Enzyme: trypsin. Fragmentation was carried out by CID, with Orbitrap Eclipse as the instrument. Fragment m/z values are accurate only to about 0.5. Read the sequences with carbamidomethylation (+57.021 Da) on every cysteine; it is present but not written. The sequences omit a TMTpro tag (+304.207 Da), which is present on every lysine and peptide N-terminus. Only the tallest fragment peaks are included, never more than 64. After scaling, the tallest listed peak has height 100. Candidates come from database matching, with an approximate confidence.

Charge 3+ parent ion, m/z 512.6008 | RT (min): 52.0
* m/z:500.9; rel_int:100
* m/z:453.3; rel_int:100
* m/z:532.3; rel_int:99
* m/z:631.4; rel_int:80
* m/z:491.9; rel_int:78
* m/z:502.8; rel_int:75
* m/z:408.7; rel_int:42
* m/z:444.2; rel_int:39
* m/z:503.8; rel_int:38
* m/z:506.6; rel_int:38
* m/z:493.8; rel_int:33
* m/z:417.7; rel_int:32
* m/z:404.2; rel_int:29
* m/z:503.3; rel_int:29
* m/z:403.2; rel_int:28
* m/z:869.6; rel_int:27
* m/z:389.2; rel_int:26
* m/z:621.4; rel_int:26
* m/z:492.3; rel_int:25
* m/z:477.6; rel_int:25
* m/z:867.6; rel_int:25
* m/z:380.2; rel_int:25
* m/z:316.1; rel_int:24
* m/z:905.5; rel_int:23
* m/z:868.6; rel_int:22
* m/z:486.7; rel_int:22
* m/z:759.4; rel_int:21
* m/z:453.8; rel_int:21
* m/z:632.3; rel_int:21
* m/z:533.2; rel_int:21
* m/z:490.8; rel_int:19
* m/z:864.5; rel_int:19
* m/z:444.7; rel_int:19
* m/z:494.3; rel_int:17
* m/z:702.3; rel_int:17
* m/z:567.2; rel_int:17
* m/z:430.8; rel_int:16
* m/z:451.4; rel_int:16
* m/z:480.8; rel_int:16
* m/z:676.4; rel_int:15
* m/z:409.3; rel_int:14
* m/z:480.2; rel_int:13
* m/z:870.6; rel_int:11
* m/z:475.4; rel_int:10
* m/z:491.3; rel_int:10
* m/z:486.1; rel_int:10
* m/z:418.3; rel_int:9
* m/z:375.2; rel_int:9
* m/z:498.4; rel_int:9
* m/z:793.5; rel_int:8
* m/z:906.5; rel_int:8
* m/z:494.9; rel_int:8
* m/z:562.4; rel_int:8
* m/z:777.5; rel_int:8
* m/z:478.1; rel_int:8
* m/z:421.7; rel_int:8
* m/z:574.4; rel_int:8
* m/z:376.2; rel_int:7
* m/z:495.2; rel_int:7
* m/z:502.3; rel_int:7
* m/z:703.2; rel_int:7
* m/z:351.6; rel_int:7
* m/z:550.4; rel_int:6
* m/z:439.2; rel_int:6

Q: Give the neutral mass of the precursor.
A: 1534.781 Da, which is the difference m/z − 1.00728 multiplied by 3.

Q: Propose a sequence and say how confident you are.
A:
1) AWNTGAVENNR, probability 99%

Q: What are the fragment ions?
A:
| m/z | ion |
|---|---|
| 316.1 | y5++ |
| 351.6 | y6++ |
| 380.2 | y7++ |
| 403.2 | y3 |
| 408.7 | b5-H2O++ |
| 417.7 | b5++ |
| 421.7 | y8-H2O++ |
| 430.8 | y8++ |
| 444.2 | b6-H2O++ |
| 453.3 | b6++ |
| 493.8 | b7-H2O++ |
| 502.8 | b7++ |
| 506.6 | parent-H2O+++ |
| 532.3 | y4 |
| 533.2 | y4 iso1 |
| 562.4 | b2 |
| 631.4 | y5 |
| 632.3 | y5 iso1 |
| 676.4 | b3 |
| 702.3 | y6 |
| 703.2 | y6 iso1 |
| 759.4 | y7 |
| 777.5 | b4 |
| 905.5 | b6 |
| 906.5 | b6 iso1 |

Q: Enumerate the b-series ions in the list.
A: b2, b3, b4, b5, b6 and b7.

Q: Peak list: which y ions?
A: y3, y4, y5, y6, y7 and y8.

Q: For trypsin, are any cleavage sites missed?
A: Missed sites: 0.